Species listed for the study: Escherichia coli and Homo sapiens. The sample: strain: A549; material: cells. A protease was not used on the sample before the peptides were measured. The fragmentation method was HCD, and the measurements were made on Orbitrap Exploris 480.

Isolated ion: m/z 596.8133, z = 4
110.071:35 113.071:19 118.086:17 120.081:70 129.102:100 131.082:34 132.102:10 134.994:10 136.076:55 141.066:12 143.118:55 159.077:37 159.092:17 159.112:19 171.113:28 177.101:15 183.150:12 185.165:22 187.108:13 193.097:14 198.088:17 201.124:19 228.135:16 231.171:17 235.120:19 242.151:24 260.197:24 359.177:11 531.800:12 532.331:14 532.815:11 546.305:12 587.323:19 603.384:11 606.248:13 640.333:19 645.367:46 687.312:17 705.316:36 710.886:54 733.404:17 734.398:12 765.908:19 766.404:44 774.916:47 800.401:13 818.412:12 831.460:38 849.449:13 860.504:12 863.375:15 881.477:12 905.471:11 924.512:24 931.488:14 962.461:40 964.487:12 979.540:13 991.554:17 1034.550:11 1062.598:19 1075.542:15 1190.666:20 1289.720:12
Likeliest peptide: GTGTGYSVLQMVQAMEKASGKKI
Conf.: 99%
Formula: C102H174N28O33S2
Monoisotopic mass: 2383.2240 Da
Error: +0.1 ppm
Intensity explained: 50%
Bond coverage: 13 of 22
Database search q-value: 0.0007
Protein match: UDP-glucose 4-epimerase (GALE, Q14376)
Position in protein: 270-292
Neutral mass: 2383.224 Da
Labelled peaks:
ion	m/z
Y immonium	136.076
y_13++	710.886
y_14++	774.916
y_12++	645.367
y_14-NH3++	766.404
y_15++	831.460
b_2	159.077
b_8-H2O	705.316
a_2	131.082
internal LQ	242.151
y_2	260.197
y_17++	924.512
y_11	1190.666
y_11-NH3++	587.323
internal SV-CO	159.112
y_14-H2O++	765.908
y_10	1062.598
y_9	991.554
b_3-H2O	198.088
internal VQ	228.135
b_7-H2O	606.248
internal SV	187.108
y_10++	531.800
b_2-H2O	141.066
y_12	1289.720
b_9-H2O	818.412
b_10	964.487
internal QMV	359.177
y_19++	1034.550
y_6	603.384
y_1	132.102